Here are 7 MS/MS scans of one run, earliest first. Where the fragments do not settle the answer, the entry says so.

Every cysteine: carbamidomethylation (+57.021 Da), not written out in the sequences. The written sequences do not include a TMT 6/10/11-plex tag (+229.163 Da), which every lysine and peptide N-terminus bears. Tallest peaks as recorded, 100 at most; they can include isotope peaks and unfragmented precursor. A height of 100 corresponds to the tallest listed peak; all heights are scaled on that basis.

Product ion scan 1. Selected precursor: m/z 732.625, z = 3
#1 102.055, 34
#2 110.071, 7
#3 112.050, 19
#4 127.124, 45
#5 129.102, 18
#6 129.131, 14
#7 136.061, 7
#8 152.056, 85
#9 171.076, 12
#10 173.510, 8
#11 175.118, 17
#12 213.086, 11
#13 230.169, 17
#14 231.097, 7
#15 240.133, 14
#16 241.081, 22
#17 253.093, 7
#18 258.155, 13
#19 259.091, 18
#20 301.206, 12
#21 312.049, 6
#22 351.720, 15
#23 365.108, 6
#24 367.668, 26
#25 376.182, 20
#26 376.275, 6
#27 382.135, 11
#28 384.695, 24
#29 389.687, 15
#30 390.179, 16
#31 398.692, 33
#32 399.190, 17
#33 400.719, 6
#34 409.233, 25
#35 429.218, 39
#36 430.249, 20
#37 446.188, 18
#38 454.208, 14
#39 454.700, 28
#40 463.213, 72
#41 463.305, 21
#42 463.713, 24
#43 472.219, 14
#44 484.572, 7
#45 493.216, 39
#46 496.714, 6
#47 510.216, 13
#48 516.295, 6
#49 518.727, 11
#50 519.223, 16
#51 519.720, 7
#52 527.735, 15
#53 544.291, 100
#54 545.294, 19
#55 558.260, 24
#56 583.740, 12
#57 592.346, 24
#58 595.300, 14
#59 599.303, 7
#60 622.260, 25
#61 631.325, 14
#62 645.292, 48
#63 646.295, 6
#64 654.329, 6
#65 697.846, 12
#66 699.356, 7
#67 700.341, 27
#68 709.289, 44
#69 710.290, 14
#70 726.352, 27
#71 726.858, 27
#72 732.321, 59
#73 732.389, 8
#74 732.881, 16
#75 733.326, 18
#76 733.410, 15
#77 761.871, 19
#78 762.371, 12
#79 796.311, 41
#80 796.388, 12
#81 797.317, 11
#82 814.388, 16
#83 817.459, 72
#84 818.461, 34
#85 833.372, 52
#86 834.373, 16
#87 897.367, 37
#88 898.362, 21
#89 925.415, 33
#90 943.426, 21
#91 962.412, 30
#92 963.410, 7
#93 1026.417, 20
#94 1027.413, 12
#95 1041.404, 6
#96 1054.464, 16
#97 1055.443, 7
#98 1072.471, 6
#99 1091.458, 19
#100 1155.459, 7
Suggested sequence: AENSS(+79.97)NEEETSSEGNM(+15.99)R
How sure: very likely
Chemical formula: C77[13C]4H132N24[15N]O42PS
Protein's organism: Homo sapiens
Marked peaks: [(175.118, "y1"), (493.216, "y4"), (622.260, "y5"), (709.289, "y6"), (796.311, "y7"), (897.367, "y8"), (1026.417, "y9"), (1155.459, "y10"), (301.206, "b1"), (430.249, "b2"), (544.291, "b3"), (631.325, "b4"), (1041.404, "b7"), (258.155, "y2-CH4SO"), (429.218, "y4-CH4SO"), (558.260, "y5-CH4SO"), (645.292, "y6-CH4SO"), (732.321, "y7-CH4SO"), (833.372, "y8-CH4SO"), (962.412, "y9-CH4SO"), (1091.458, "y10-CH4SO"), (700.341, "b5-H3PO4"), (814.388, "b6-H3PO4"), (943.426, "b7-H3PO4"), (1072.471, "b8-H3PO4"), (516.295, "a3"), (102.055, "imm E"), (230.169, "tag ion"), (127.124, "reporter"), (129.131, "reporter"), (545.294, "b3 isotope"), (646.295, "y6-CH4SO isotope"), (710.290, "y6 isotope"), (733.326, "y7-CH4SO isotope"), (797.317, "y7 isotope"), (834.373, "y8-CH4SO isotope"), (963.410, "y9-CH4SO isotope"), (1027.413, "y9 isotope")]

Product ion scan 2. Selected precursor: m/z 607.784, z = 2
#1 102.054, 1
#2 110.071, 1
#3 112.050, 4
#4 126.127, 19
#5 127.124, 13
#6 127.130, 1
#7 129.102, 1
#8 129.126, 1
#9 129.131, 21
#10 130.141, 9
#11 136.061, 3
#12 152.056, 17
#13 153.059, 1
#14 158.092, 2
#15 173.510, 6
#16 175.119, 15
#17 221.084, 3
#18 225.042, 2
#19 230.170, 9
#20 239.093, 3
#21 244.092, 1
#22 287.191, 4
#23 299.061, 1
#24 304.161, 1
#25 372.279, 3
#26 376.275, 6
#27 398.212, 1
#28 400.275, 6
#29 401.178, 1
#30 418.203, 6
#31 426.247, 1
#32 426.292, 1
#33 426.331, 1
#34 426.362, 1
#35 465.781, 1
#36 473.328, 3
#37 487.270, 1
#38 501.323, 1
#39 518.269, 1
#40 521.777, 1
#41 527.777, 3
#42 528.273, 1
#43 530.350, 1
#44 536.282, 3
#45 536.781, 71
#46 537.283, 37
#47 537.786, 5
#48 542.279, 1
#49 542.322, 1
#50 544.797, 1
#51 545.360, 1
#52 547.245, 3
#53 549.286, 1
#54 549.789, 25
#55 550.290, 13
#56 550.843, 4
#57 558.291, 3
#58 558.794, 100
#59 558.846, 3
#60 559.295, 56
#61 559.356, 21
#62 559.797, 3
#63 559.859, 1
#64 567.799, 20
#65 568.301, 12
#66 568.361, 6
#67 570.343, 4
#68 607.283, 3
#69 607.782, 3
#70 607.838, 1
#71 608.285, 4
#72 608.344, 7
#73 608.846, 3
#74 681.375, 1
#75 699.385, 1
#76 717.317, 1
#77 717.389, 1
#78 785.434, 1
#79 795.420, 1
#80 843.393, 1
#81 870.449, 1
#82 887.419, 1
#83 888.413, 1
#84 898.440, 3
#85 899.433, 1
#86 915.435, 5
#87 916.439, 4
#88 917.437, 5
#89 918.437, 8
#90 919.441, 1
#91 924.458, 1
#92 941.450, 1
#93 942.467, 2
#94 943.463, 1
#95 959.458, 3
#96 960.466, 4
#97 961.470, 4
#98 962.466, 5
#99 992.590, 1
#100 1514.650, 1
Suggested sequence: GITS(+79.97)ENER
How sure: likely
Other possibilities: GIT(+79.97)SENER (long shot)
Protein's organism: Homo sapiens
Marked peaks under the best match: [(175.119, "y1"), (304.161, "y2"), (418.203, "y3"), (547.245, "y4"), (287.191, "b1"), (400.275, "b2"), (501.323, "b3"), (158.092, "y1-NH3"), (401.178, "y3-NH3"), (717.317, "y6-H3PO4"), (570.343, "b4-H3PO4"), (699.385, "b5-H3PO4"), (942.467, "b7-H3PO4"), (372.279, "a2"), (473.328, "a3"), (558.794, "precursor-H3PO4++"), (607.782, "precursor++"), (102.054, "imm E"), (230.170, "tag ion"), (126.127, "reporter"), (127.124, "reporter"), (127.130, "reporter"), (129.126, "reporter"), (129.131, "reporter"), (130.141, "reporter"), (559.295, "precursor-H3PO4++ isotope"), (559.797, "precursor-H3PO4++ 2nd isotope"), (943.463, "b7-H3PO4 isotope")]

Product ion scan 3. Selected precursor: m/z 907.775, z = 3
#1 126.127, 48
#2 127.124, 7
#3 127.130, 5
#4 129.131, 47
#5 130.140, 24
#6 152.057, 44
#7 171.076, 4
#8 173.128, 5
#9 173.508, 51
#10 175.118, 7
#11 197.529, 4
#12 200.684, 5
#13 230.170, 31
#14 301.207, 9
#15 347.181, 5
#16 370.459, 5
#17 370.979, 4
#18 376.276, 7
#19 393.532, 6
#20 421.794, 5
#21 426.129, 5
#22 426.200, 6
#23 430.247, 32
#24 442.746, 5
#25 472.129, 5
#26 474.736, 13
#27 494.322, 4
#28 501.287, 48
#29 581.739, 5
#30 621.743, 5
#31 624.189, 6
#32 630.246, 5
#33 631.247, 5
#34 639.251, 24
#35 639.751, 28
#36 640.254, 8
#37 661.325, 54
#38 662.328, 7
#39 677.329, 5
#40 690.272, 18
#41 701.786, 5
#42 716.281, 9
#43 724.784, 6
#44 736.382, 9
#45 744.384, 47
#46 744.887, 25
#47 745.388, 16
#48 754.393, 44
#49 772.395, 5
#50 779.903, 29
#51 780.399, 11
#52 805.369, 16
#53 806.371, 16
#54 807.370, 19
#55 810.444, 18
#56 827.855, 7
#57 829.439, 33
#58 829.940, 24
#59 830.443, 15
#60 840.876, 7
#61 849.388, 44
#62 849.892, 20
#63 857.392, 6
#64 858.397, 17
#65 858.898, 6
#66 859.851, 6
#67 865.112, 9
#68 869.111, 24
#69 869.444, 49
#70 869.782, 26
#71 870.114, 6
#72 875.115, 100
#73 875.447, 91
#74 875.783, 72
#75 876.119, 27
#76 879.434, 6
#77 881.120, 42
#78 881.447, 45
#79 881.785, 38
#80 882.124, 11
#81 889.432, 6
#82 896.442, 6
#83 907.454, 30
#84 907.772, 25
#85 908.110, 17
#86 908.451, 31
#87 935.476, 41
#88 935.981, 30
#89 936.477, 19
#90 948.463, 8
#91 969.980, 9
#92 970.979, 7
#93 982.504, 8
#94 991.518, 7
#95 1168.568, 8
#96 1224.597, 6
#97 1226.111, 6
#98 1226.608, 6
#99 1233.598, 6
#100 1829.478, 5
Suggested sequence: AEAPSS(+79.97)PDVAPAGKEDSPSASGR
How sure: likely
Other possibilities: AEAPS(+79.97)SPDVAPAGKEDSPSASGR (long shot)
Protein's organism: Homo sapiens
Marked peaks under the best match: [(175.118, "y1"), (661.325, "y7"), (744.384, "y13++"), (779.903, "y14++"), (829.439, "y15++"), (935.476, "y17++"), (301.207, "b1"), (430.247, "b2"), (501.287, "b3"), (969.980, "y18-H3PO4++"), (754.393, "b6-H3PO4"), (875.115, "precursor-H3PO4+++"), (907.772, "precursor+++"), (230.170, "tag ion"), (126.127, "reporter"), (127.124, "reporter"), (127.130, "reporter"), (129.131, "reporter"), (130.140, "reporter"), (662.328, "y7 isotope"), (744.887, "y13++ isotope"), (745.388, "y13++ 2nd isotope"), (780.399, "y14++ isotope"), (829.940, "y15++ isotope"), (830.443, "y15++ 2nd isotope"), (875.447, "precursor-H3PO4+++ isotope"), (875.783, "precursor-H3PO4+++ 2nd isotope"), (876.119, "precursor-H3PO4+++ 3rd isotope"), (908.110, "precursor+++ isotope"), (908.451, "precursor+++ 2nd isotope"), (935.981, "y17++ isotope"), (936.477, "y17++ 2nd isotope")]

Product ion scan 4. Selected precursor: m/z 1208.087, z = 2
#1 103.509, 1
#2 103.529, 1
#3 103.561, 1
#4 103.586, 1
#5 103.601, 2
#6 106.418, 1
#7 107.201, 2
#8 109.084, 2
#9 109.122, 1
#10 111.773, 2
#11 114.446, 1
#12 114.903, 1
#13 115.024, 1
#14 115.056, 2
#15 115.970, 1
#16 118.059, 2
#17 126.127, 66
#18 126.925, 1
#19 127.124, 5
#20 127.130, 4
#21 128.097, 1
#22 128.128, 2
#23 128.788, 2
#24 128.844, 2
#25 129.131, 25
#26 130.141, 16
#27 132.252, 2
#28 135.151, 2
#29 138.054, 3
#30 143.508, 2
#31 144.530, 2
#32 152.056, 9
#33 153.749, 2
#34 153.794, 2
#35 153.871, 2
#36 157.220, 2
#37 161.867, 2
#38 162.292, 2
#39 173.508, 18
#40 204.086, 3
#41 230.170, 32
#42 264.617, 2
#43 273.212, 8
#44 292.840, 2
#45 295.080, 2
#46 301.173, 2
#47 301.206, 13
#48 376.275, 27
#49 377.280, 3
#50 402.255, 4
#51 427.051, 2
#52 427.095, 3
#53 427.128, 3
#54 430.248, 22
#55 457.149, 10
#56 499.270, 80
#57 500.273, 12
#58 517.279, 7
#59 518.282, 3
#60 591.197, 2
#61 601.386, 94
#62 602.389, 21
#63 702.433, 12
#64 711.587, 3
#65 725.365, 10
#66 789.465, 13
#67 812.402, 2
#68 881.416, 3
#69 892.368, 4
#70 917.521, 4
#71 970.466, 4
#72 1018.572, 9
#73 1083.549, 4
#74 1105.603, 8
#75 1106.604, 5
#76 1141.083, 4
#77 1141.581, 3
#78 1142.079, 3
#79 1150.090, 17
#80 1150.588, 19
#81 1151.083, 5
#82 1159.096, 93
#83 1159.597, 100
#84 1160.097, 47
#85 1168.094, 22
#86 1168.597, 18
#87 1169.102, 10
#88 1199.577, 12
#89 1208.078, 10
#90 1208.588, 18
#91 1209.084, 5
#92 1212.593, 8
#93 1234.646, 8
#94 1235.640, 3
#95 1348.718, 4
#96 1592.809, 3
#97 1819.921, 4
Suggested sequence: AES(+79.97)PESSAIESTQSTPQK
How sure: near certain
Chemical formula: C92[13C]8H166N23[15N]2O41P
Protein's organism: Homo sapiens
Marked peaks: [(376.275, "y1"), (601.386, "y3"), (702.433, "y4"), (789.465, "y5"), (917.521, "y6"), (1018.572, "y7"), (1105.603, "y8"), (1234.646, "y9"), (301.206, "b1"), (430.248, "b2"), (499.270, "b3-H3PO4"), (725.365, "b5-H3PO4"), (812.402, "b6-H3PO4"), (892.368, "b6-H2O"), (970.466, "b8-H3PO4"), (1083.549, "b9-H3PO4"), (1212.593, "b10-H3PO4"), (273.212, "a1"), (402.255, "a2"), (1159.096, "precursor-H3PO4++"), (1199.577, "precursor-NH3++"), (1208.078, "precursor++"), (230.170, "tag ion"), (126.127, "reporter"), (127.124, "reporter"), (127.130, "reporter"), (128.128, "reporter"), (129.131, "reporter"), (130.141, "reporter"), (377.280, "y1 isotope"), (500.273, "b3-H3PO4 isotope"), (602.389, "y3 isotope"), (1106.604, "y8 isotope"), (1159.597, "precursor-H3PO4++ isotope"), (1160.097, "precursor-H3PO4++ 2nd isotope"), (1208.588, "precursor++ isotope"), (1209.084, "precursor++ 2nd isotope"), (1235.640, "y9 isotope")]

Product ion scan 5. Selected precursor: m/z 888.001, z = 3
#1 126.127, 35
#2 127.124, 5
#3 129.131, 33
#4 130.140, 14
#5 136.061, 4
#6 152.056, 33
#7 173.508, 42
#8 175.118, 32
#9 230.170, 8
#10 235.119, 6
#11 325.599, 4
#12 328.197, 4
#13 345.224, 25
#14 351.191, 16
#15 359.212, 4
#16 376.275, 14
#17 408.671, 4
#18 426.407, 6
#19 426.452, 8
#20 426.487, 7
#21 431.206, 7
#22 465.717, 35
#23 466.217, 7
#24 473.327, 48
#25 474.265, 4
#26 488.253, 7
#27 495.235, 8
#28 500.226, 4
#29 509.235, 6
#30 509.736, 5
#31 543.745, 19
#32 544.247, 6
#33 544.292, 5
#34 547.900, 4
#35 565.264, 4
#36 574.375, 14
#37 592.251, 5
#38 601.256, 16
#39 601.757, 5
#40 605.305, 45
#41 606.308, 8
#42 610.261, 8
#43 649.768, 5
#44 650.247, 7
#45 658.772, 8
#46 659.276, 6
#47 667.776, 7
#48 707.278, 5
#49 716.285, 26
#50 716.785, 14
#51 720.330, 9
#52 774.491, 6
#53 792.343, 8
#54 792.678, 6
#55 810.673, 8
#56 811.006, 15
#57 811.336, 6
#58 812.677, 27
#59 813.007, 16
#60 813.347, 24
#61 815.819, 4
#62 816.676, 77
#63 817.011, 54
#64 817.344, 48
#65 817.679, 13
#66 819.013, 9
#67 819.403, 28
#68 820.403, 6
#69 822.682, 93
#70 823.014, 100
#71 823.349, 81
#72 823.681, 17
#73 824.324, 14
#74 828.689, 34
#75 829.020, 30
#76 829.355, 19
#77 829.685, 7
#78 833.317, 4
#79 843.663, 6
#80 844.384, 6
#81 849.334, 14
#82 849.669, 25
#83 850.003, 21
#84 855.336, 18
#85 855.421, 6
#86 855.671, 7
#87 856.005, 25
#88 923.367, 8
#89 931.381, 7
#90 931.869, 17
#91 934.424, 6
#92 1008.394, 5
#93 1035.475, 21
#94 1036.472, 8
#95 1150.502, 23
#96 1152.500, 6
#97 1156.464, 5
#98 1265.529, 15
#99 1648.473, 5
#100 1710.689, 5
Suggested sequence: EEGRCS(+79.97)SS(+79.97)DDDTDVDMEGLR
How sure: likely
Other possibilities: EEGRCS(+79.97)S(+79.97)SDDDTDVDMEGLR (long shot); EEGRCSS(+79.97)S(+79.97)DDDTDVDMEGLR (long shot)
Protein's organism: Homo sapiens
Marked peaks under the best match: [(175.118, "y1"), (345.224, "y3"), (474.265, "y4"), (605.305, "y5"), (720.330, "y6"), (819.403, "y7"), (934.424, "y8"), (1035.475, "y9"), (1150.502, "y10"), (1265.529, "y11"), (359.212, "b1"), (488.253, "b2"), (351.191, "b4++"), (431.206, "b5++"), (328.197, "y3-NH3"), (844.384, "b5-NH3"), (465.717, "b6-H3PO4++"), (509.235, "b7-H3PO4++"), (650.247, "b9-H3PO4++"), (855.336, "precursor-H3PO4+++"), (230.170, "tag ion"), (126.127, "reporter"), (127.124, "reporter"), (129.131, "reporter"), (130.140, "reporter"), (466.217, "b6-H3PO4++ isotope"), (509.736, "b7-H3PO4++ isotope"), (606.308, "y5 isotope"), (820.403, "y7 isotope"), (855.671, "precursor-H3PO4+++ isotope"), (1036.472, "y9 isotope")]

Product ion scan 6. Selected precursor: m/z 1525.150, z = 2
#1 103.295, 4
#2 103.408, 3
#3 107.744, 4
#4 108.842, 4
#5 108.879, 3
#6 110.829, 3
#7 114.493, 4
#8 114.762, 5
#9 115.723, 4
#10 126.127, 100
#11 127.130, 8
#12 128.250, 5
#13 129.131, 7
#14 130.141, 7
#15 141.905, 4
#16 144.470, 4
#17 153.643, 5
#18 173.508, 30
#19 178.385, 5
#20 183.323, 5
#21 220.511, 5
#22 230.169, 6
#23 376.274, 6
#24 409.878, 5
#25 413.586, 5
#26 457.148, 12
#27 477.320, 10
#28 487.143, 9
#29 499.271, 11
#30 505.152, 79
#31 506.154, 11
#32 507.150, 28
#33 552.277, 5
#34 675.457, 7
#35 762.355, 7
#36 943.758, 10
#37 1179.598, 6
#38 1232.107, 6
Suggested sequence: GPDEAM(+15.99)EDGEEGS(+79.97)DDEAEWVVTK
How sure: toss-up
Marked peaks: [(376.274, "y1"), (477.320, "y2"), (675.457, "y4"), (499.271, "b3"), (230.169, "tag ion"), (126.127, "reporter"), (127.130, "reporter"), (129.131, "reporter"), (130.141, "reporter")]

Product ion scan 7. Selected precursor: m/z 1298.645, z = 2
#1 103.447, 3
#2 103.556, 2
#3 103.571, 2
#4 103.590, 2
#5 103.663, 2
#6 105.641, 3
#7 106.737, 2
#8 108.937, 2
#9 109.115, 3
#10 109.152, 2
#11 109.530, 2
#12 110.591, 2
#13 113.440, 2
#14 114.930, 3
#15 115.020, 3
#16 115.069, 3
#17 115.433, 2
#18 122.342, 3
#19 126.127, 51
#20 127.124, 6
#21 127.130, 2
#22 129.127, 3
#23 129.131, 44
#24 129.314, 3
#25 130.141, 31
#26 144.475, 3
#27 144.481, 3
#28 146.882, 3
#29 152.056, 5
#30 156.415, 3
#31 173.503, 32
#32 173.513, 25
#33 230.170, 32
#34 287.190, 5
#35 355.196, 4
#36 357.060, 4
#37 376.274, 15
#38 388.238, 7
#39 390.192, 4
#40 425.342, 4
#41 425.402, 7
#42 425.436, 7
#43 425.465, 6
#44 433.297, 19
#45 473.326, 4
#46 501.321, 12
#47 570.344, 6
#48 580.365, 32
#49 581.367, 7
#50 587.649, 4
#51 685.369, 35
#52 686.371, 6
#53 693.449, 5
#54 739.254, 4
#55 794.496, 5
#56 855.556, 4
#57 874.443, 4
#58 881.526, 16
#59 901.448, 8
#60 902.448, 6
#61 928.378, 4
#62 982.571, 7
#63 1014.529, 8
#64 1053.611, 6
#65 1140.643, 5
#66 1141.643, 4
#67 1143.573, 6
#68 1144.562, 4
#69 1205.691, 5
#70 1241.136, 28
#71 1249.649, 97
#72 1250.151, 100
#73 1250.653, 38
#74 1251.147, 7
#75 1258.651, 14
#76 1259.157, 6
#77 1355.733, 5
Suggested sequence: GTLS(+79.97)DSEIETNSATSTIFGK
How sure: very likely
Other possibilities: GTLSDS(+79.97)EIETNSATSTIFGK (long shot)
Chemical formula: C102[13C]8H181N24[15N]2O43P
Protein's organism: Homo sapiens
Marked peaks under the best match: [(376.274, "y1"), (433.297, "y2"), (580.365, "y3"), (693.449, "y4"), (794.496, "y5"), (881.526, "y6"), (982.571, "y7"), (1053.611, "y8"), (1140.643, "y9"), (1355.733, "y11"), (287.190, "b1"), (388.238, "b2"), (501.321, "b3"), (570.344, "b4-H3PO4"), (685.369, "b5-H3PO4"), (901.448, "b7-H3PO4"), (1014.529, "b8-H3PO4"), (1143.573, "b9-H3PO4"), (473.326, "a3"), (1249.649, "precursor-H3PO4++"), (230.170, "tag ion"), (126.127, "reporter"), (127.124, "reporter"), (127.130, "reporter"), (129.127, "reporter"), (129.131, "reporter"), (130.141, "reporter"), (581.367, "y3 isotope"), (686.371, "b5-H3PO4 isotope"), (902.448, "b7-H3PO4 isotope"), (1141.643, "y9 isotope"), (1250.151, "precursor-H3PO4++ isotope"), (1250.653, "precursor-H3PO4++ 2nd isotope"), (1251.147, "precursor-H3PO4++ 3rd isotope")]

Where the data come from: Biological source: Homo sapiens. Sample conditions: material: pituitary tumour tissue; clinical group: non-functioning pituitary tumour; extract: TiO2 phosphopeptide enrichment; tmt channels: non-invasive/non-recurrent (126), invasive (127, 129), recurrent (130); fraction: bRPLC fraction 4. Proteins were proteolysed with trypsin. The mass spectrometer used was LTQ Orbitrap, with HCD as the fragmentation method.